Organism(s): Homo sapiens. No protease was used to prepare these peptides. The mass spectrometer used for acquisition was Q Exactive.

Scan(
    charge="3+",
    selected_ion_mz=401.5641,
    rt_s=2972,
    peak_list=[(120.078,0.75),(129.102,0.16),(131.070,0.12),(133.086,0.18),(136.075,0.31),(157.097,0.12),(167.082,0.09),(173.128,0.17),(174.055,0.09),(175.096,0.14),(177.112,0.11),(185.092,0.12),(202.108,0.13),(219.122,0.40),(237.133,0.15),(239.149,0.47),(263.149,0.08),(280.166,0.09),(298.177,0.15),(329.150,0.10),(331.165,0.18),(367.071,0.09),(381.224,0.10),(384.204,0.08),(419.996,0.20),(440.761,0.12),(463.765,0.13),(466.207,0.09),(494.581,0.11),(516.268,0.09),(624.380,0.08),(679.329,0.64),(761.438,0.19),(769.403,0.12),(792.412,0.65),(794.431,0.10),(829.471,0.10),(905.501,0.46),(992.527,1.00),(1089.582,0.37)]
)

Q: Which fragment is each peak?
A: 136.075 [imm Y], 157.097 [internal-PS-CO], 167.082 [internal-PS-H2O], 185.092 [internal-PS], 280.166 [b3-H2O], 298.177 [b3], 329.150 [y2], 466.207 [y3], 624.380 [internal-PSLIGR], 679.329 [y5], 792.412 [y6], 905.501 [y7], 992.527 [y8], 1089.582 [y9]

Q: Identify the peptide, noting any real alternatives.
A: LPSLIGRHFY
Reliability: 0.99
Other candidates: none in contention

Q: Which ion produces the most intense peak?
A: m/z 992.527 is identified as y8, representing the last 8 residues (SLIGRHFY), charge 1+.

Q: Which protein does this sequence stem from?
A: Ribosomal L1 domain-containing protein 1 (RSL1D1, O76021), residues 165 to 174.

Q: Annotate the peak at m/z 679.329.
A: The identity of the m/z 679.329 peak is y5: the last 5 residues (GRHFY), charge 1+.